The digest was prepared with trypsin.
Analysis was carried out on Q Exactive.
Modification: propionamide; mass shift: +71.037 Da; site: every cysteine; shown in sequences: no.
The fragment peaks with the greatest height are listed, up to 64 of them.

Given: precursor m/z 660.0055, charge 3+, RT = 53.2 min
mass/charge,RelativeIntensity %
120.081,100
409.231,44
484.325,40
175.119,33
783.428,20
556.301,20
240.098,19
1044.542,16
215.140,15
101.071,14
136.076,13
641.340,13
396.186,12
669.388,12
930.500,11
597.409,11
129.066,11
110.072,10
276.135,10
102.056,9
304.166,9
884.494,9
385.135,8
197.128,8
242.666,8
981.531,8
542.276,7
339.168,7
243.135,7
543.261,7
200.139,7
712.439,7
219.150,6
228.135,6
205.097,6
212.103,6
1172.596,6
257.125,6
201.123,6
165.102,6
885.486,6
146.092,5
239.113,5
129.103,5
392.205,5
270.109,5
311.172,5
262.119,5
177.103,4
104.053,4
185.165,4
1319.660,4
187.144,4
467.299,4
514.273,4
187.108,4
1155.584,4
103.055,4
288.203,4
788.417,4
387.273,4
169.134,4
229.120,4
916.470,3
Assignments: 101.071 = a1; 110.072 = imm(H); 120.081 = imm(F); 175.119 = y1; 177.103 = internal GF-CO; 200.139 = internal QV-CO; 205.097 = internal GF; 228.135 = internal QV; 239.113 = b2-H2O; 240.098 = b2-NH3; 257.125 = b2; 262.119 = internal NF; 276.135 = internal FQ; 304.166 = internal VGF; 339.168 = b3-NH3; 392.205 = y3-NH3; 396.186 = b4-NH3; 409.231 = y3; 542.276 = b5-H2O; 543.261 = b5-NH3; 556.301 = y4; 641.340 = b6-H2O; 669.388 = y5; 783.428 = y6; 788.417 = b7-H2O; 916.470 = b8-H2O; 930.500 = y7; 1044.542 = y8; 1155.584 = y9-NH3; 1172.596 = y9; 1319.660 = y10
Assignment: QQVGFVFQNFNLFPHR
Probability correct: 0.90
Mass error: -3.2 ppm | Matched intensity: 63% | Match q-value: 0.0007